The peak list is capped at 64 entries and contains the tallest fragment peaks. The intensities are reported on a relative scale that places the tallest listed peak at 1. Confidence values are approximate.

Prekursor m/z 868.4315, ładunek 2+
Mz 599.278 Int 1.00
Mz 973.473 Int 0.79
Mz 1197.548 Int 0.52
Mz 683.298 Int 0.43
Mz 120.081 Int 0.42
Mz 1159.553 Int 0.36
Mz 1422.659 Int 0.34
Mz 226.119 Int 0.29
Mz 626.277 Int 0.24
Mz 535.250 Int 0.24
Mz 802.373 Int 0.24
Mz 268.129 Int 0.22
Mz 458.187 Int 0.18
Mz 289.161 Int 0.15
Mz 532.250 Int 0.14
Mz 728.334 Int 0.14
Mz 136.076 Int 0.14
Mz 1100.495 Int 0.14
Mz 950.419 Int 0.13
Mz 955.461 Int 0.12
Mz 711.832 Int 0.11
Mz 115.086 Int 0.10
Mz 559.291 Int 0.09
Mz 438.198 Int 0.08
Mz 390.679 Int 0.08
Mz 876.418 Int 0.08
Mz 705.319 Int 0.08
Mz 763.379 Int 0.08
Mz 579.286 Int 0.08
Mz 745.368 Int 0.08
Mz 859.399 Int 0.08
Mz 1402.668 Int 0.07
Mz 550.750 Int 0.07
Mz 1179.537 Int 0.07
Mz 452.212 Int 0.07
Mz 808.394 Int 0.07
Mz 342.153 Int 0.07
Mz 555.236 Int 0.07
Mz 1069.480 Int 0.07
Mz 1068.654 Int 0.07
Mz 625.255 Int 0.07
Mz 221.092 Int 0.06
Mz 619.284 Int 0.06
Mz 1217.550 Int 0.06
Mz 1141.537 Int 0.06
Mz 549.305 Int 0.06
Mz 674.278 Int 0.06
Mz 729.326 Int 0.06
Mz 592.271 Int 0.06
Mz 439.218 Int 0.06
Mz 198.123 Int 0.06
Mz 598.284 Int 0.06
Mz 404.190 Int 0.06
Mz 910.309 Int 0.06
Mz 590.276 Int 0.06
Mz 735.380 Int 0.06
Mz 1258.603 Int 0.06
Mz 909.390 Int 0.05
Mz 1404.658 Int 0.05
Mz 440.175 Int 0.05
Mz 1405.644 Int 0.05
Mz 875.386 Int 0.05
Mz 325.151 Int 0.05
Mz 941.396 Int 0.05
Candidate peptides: {"YGLGSVWPGSSLHTQF": 0.90}
Mods: none | Calculated mass: 1734.8366 Da | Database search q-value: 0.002 | Taxon: Rattus norvegicus | Precursor neutral mass: 1734.848 Da | Order not fixed by the main ion series: Y1-G2, G4-V6, G9-L12, H13-F16
Peak labels: 120.081 imm(F) | 136.076 imm(Y) | 221.092 b(2)+ | 532.250 y(4)+ | 559.291 b(6)-H2O+ | 579.286 PGSSLH internal | 735.380 a(7)+ | 745.368 b(7)-H2O+ | 763.379 b(7)+ | 802.373 y(7)-NH3+ | 859.399 y(8)-NH3+ | 876.418 y(8)+ | 955.461 y(9)-H2O+ | 973.473 y(9)+ | 1141.537 y(10)-H2O+ | 1159.553 y(10)+ | 1402.668 y(13)+

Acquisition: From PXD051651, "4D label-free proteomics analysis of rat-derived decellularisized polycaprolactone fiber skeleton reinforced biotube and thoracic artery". Sample from Rattus norvegicus. Decellularized scaffolds trypsin-digested; peptides separated on EASY-nLC 1000 nano-UHPLC, NSI ionization, analysed label-free (4D) on Orbitrap Exploris 480. Experimental condition: material: decellularized polycaprolactone fiber reinforced biotube. Protease used: trypsin. Precursor fragmentation: HCD.